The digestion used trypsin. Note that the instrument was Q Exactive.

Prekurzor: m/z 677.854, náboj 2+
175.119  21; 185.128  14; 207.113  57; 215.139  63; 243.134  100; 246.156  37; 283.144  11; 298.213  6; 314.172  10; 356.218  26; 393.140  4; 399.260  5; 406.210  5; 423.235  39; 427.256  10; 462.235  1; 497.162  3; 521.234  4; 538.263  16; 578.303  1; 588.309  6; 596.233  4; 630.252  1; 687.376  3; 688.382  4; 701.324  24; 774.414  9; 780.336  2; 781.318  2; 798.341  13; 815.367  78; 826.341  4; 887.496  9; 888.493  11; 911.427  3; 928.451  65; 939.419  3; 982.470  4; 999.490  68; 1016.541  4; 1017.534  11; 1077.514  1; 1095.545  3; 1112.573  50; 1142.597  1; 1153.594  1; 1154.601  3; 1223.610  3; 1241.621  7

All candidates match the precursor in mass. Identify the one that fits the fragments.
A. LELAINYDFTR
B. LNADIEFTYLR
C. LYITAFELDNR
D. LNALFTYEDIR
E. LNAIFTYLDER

The answer is A.

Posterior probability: 99%
Annotation:
175.12 → y1
423.24 → y3
538.26 → y4
701.32 → y5
815.37 → y6
928.45 → y7
999.49 → y8
1112.57 → y9
1241.62 → y10
243.13 → b2
356.22 → b3
427.26 → b4
406.21 → y3-NH3
521.23 → y4-NH3
798.34 → y6-NH3
911.43 → y7-NH3
982.47 → y8-NH3
1095.55 → y9-NH3
1223.61 → y10-H2O
215.14 → a2
399.26 → a4
185.13 → internal LA
298.21 → internal LAI
314.17 → internal ELA
393.14 → internal NYD
462.24 → internal AINY
Likely co-fragmented peptide: SFFYVDDHELSVNIDAR (3+, m/z 676.32): y2 246.16, y5 588.31, y6 687.38, y7 774.41, y8 887.50, y9 1016.54, y10 1153.59